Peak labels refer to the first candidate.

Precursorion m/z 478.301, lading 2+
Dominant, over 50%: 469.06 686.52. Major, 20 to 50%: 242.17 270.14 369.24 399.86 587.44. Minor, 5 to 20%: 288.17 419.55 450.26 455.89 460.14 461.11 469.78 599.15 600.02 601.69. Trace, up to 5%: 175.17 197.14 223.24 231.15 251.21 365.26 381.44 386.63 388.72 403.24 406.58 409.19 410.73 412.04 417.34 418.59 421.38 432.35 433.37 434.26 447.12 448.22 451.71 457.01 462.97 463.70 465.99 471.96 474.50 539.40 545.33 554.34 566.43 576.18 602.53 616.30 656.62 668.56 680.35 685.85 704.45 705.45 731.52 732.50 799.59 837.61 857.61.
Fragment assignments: 175.17 (y1 +R), 288.17 (y2 +I), 417.34 (y3 +E), 587.44 (y5 +LG), 686.52 (y6 +V), 799.59 (y7 +I), 270.14 (b2 +[Carbamidomethyl]-VI), 369.24 (b3 +V), 539.40 (b5 +LG), 242.17 (a2), 469.06 (precursor-H2O(2+))
Call: [Carbamidomethyl]-VIVLGEIR - probable, 90%
PTMs: carbamidomethylation on the N-terminus; Calculated monoisotopic mass: 954.5862 Da; Matched intensity: 59%; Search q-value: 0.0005; Organism: Bacillus subtilis; Precursor neutral mass: 954.587 Da; Order not fixed by the main ion series: L4-G5

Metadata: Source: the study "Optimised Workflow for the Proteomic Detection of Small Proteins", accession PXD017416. The sample was sourced from Bacillus subtilis subsp. subtilis str. 168. Sample conditions: strain: 168 trp+; material: cells; extract: trypsin digest; method: LTQ Orbitrap Elite, CID. Proteins were cut into peptides with trypsin. The fragments were produced by CID. Low-resolution MS/MS; allow 0.5 m/z on fragment masses.